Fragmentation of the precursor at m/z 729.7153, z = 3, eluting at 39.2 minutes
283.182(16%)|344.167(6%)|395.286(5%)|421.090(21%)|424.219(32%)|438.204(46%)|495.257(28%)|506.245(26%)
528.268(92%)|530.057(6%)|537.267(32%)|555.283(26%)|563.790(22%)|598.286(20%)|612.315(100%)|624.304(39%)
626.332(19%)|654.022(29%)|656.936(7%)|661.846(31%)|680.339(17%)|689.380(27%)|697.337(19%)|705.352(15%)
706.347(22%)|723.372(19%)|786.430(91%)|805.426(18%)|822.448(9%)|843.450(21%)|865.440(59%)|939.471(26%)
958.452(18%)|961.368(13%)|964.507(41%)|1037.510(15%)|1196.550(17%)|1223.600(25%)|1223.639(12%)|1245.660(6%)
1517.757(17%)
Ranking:
* AAPAPGDVSVVPAPDGPGVTAWR	0.90
Elemental formula: C98H151N27O30; Theoretical neutral mass: 2186.1120 Da; Explained intensity: 53%; From protein: Large ribosomal subunit protein uL3m (CHLRE_01g022250v5, A0A2K3E681); Species: Chlamydomonas reinhardtii
Annotated peaks:
689.38 → y6+
786.43 → y7+
843.45 → y8+
528.27 → y10++
563.79 → y11++
1223.60 → y12+
612.32 → y12++
661.85 → y13++
865.44 → b10+
964.51 → b11+
344.17 → y2-NH3+
1037.51 → y10-H2O+
555.28 → y11-NH3++
537.27 → internal PAPGDV

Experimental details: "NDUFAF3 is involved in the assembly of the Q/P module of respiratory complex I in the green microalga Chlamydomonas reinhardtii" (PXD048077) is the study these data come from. The sample originates from Chlamydomonas reinhardtii. Recorded for this sample: material: purified mitochondria; extract: immunoprecipitation eluate. Digestion was done with trypsin. Run on Q Exactive.